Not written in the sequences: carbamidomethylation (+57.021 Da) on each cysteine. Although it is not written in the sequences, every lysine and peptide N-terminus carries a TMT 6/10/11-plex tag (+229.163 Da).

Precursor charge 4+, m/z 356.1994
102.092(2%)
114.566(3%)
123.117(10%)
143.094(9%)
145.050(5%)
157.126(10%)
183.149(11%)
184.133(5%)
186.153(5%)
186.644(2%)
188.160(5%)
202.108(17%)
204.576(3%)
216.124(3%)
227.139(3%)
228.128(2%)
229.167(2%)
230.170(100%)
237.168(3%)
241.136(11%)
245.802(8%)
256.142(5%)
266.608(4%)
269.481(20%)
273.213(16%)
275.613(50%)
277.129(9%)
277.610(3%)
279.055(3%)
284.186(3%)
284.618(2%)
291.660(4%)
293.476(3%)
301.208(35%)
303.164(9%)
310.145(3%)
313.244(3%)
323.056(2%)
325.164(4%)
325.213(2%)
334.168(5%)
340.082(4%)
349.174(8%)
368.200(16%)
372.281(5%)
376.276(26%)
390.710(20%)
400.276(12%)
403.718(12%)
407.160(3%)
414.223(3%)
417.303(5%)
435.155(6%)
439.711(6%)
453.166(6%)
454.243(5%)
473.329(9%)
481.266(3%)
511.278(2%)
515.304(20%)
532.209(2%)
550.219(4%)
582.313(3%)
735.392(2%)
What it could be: unidentified

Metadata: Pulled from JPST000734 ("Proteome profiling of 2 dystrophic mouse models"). The sample derives from Mus musculus. The sample: strain: C57BL/6 background; material: tibialis anterior muscle; health: mixed: healthy and Duchenne muscular dystrophy models; time: 80 weeks of age; multiplexed genotypes: wild type, mdx, mdx52 (3 mice each); fraction: IEF fraction 29. Protein digestion was performed with trypsin. Fragmentation by HCD; spectra measured on Q Exactive.